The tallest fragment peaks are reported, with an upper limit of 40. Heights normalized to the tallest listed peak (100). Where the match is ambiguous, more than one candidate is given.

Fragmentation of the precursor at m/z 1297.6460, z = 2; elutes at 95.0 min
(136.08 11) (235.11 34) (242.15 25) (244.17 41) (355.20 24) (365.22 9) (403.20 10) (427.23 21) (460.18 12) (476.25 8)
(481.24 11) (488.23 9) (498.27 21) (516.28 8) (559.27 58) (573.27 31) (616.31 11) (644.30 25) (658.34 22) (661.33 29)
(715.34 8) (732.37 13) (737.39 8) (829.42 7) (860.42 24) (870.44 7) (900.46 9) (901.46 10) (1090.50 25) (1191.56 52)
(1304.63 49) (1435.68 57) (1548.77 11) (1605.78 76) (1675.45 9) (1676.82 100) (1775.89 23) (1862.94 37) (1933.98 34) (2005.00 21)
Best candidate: YALQNAASVAGLMITTEAMVADEPK 99%
Molecular formula: C112H184N28O38S2
Calculated mass: 2593.2768 Da
Matched intensity: 89%
Cleavages seen: 18 of 24
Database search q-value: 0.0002
Taxon: Candidatus Thiodictyon
Peak assignments: 1676.82 (y16); 1605.78 (y15); 559.27 (y5); 1435.68 (y13); 1191.56 (y11); 1304.63 (y12); 244.17 (y2); 1862.94 (y18); 235.11 (b2); 1933.98 (y19); 573.27 (b5-NH3); 661.33 (b6); 1090.50 (y10); 242.15 (int(LQ)); 644.30 (b6-NH3); 860.42 (y8); 355.20 (y3-H2O); 1775.89 (y17); 658.34 (y6); 427.23 (int(ALQN)); 2005.00 (y20); 732.37 (b7); 1548.77 (y14); 136.08 (imm Y); 901.46 (b9-H2O iso1); 488.23 (y4); 900.46 (b9-H2O); 715.34 (b7-NH3); 476.25 (b4)

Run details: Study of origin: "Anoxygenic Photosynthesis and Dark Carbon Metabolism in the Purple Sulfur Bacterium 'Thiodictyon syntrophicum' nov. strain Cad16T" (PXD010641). Taxon: Candidatus Thiodictyon syntrophicum str. Cad16. The sample: strain: Cad16T; genome: GCA_002813775.1; material: cells from in situ dialysis bag culture; medium: autotrophic Pfennig's medium II; setting: Lake Cadagno chemocline, in situ. Enzymatic digestion was performed using trypsin. The peptide ions were fragmented by HCD; the mass spectrometer was Q Exactive.